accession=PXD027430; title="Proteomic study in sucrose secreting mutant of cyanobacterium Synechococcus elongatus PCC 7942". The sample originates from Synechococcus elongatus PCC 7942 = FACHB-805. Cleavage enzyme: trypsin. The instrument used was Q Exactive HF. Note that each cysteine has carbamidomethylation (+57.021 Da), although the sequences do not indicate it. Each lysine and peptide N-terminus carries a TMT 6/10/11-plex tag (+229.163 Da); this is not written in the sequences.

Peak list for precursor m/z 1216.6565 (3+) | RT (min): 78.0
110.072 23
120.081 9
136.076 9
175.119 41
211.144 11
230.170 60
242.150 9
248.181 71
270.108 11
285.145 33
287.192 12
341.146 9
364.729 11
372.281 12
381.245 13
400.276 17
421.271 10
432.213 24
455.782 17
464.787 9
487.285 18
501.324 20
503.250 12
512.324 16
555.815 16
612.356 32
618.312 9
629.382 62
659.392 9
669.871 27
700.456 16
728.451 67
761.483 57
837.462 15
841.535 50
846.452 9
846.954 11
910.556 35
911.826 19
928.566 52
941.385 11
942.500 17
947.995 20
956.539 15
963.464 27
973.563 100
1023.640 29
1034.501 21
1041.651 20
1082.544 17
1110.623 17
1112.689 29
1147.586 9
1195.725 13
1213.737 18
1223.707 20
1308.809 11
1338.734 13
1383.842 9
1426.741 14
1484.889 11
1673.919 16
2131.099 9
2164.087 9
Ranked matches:
* GLTQVLSIATLGTPGDAQELDDLHPDTQKR | 99%
Elemental formula: C152[13C]8H265N41[15N]2O53
Calculated mass: 3646.9572 Da
Error: -2.6 ppm
Intensity explained: 70%
Bond coverage: 19 of 29
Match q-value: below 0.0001
Observed mass: 3646.948 Da
Matched peaks: imm. H 110.072, y1 175.119, tag ion 230.170, int PGD 270.108, b1 287.192, int PGDA 341.146, a2 372.281, y4++ 381.245, b2 400.276, y6++ 487.285, b3 501.324, y7++ 555.815, y8++ 612.356, b4 629.382, y9++ 669.871, a5 700.456, b5 728.451, y4 761.483, b6 841.535, b7-H2O 910.556, b7 928.566, y14++ 947.995, y6-NH3 956.539, y6 973.563, b8-H2O 1023.640, b8 1041.651, y17++ 1082.544, y7 1110.623, b9 1112.689, b10-H2O 1195.725, b10 1213.737, y8 1223.707, b11-H2O 1308.809, y9 1338.734, b12 1383.842, b13 1484.889, y17 2164.087